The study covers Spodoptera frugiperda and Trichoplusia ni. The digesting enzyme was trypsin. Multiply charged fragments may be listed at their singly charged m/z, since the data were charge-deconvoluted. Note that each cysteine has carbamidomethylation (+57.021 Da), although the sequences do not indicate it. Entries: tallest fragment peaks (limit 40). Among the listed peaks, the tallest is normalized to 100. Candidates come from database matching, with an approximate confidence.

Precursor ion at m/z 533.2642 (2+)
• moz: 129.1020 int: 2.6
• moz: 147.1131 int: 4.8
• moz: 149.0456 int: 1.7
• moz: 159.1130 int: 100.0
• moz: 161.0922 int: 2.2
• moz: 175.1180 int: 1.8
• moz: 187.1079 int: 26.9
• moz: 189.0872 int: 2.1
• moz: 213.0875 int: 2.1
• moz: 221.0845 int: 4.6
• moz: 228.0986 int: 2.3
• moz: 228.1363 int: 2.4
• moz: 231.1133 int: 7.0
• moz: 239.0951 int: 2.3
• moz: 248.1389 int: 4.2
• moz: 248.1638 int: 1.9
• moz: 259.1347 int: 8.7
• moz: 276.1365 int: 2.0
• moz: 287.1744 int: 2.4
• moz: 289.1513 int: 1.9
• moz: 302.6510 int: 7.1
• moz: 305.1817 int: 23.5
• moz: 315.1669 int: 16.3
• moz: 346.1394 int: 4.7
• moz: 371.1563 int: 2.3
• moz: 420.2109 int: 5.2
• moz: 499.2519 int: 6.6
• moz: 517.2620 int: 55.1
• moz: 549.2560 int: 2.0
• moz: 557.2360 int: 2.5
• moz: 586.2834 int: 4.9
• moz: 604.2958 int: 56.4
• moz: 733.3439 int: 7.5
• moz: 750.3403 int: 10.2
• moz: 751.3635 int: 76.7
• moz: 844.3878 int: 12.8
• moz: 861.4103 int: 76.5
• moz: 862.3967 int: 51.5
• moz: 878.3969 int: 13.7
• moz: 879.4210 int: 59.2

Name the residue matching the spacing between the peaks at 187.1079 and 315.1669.
The residue mass of glutamine (Q) is 128.0586, which matches the gap of 128.0590.

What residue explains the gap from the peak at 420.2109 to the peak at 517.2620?
The spacing of 97.0511 matches proline (P), whose residue mass is 97.0528.

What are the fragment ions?
  159.1130 a(2)
  751.3635 y(7)
  861.4103 y(8)-H2O
  879.4210 y(8)
  604.2958 y(6)
  517.2620 y(5)
  862.3967 y(8)-NH3
  187.1079 b(2)
  305.1817 y(3)
  315.1669 b(3)
  259.1347 y(5)++
  302.6510 y(6)++
  499.2519 y(5)-H2O
  420.2109 y(4)
  586.2834 y(6)-H2O
  147.1131 y(1)
  248.1389 internal-QF-CO
  129.1020 y(1)-H2O
  287.1744 a(3)
  228.1363 internal-VQ
  371.1563 internal-PDGT
  213.0875 internal-PD
  276.1365 internal-QF
  248.1638 y(2)

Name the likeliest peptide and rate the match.
  SVQFSPDGTK (confident, 99%)

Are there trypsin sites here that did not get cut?
Count: 0.

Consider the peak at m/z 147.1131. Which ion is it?
The identity of the m/z 147.1131 peak is y(1): the last residue (K), charge 1+.